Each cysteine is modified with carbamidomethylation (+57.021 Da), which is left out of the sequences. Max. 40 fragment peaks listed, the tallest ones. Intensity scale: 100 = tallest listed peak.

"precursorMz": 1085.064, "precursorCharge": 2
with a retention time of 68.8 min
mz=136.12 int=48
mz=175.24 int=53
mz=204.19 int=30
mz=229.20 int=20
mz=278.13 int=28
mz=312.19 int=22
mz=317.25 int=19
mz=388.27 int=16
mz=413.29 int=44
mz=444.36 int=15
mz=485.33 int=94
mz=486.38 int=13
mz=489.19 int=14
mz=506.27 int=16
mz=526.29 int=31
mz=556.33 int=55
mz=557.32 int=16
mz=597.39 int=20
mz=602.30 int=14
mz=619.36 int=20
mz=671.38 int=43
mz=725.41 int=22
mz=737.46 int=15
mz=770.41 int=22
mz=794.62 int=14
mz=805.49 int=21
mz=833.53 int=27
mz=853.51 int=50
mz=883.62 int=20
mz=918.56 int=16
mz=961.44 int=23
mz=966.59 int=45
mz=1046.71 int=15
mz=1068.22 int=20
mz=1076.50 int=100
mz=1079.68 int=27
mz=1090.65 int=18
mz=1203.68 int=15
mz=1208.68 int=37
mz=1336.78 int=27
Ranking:
1. LGYTFNHQELLQQALTHR: 99%
Modified residues: none
Monoisotopic mass: 2168.1127 Da
Cleavages seen: 14 of 17
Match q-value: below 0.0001
Order not fixed by the main ion series: L1-Y3, T4-F5
Interpreted peaks:
mz=136.12 int=48 immonium Y
mz=175.24 int=53 y1
mz=204.19 int=30 ?
mz=229.20 int=20 ?
mz=278.13 int=28 ?
mz=312.19 int=22 y2
mz=317.25 int=19 ?
mz=388.27 int=16 ?
mz=413.29 int=44 y3
mz=444.36 int=15 ?
mz=485.33 int=94 ?
mz=486.38 int=13 ?
mz=489.19 int=14 ?
mz=506.27 int=16 ?
mz=526.29 int=31 y4
mz=556.33 int=55 ?
mz=557.32 int=16 ?
mz=597.39 int=20 y5
mz=602.30 int=14 b10++
mz=619.36 int=20 ?
mz=671.38 int=43 ?
mz=725.41 int=22 y6
mz=737.46 int=15 y12++
mz=770.41 int=22 ?
mz=794.62 int=14 y13++
mz=805.49 int=21 a7
mz=833.53 int=27 b7
mz=853.51 int=50 y7
mz=883.62 int=20 ?
mz=918.56 int=16 y15++
mz=961.44 int=23 b8
mz=966.59 int=45 y8
mz=1046.71 int=15 ?
mz=1068.22 int=20 ?
mz=1076.50 int=100 p-H2O++
mz=1079.68 int=27 y9
mz=1090.65 int=18 b9
mz=1203.68 int=15 b10
mz=1208.68 int=37 y10
mz=1336.78 int=27 y11

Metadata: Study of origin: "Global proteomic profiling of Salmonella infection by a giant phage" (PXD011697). The material is from Salmonella phage SPN3US. Digestion enzyme: trypsin. The instrument used was Orbitrap Fusion Lumos. Fragments were measured at unit resolution, so match them within 0.5 m/z.